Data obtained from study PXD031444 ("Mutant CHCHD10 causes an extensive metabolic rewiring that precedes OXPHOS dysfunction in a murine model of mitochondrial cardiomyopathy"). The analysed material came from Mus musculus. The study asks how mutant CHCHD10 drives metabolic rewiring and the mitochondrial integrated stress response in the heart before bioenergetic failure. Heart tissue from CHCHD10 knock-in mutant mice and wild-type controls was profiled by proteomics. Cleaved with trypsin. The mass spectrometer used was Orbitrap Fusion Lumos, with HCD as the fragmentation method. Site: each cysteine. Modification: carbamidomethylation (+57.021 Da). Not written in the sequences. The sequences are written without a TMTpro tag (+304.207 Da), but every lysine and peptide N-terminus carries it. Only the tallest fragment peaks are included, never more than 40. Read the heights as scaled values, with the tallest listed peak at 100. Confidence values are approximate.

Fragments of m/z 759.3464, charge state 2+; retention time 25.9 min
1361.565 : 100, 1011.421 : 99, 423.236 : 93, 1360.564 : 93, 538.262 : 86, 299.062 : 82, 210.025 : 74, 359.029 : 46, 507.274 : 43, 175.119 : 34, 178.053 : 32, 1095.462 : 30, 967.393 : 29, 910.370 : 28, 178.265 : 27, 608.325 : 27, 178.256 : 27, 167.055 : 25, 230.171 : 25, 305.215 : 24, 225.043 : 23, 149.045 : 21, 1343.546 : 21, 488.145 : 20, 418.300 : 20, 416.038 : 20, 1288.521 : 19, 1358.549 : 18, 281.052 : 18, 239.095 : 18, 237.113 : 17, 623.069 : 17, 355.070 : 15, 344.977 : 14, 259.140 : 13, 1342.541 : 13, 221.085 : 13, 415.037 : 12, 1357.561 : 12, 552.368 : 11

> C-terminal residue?
R = arginine.

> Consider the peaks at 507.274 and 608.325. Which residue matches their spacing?
Observed difference: 101.051. Matching residue: threonine (T). Residue mass: 101.048.

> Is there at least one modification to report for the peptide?
Modifications to report: none.

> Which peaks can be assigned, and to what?
175.119 y1+, 259.140 y2-NH3+, 305.215 tag ion, 423.236 y3+, 488.145 internal-PCDD, 507.274 b2+, 538.262 y4+, 608.325 b3+, 910.370 y7+, 1011.421 y8+, 1095.462 b7+

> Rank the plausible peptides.
SDTPCDDFTR
Assignment confidence: 99%

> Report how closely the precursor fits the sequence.
theoretical_mz=759.3467; error=-0.4 ppm.

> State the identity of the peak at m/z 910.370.
Ion: y7+. m/z: 910.370. Corresponds to the last 7 residues (PCDDFTR), charge 1+.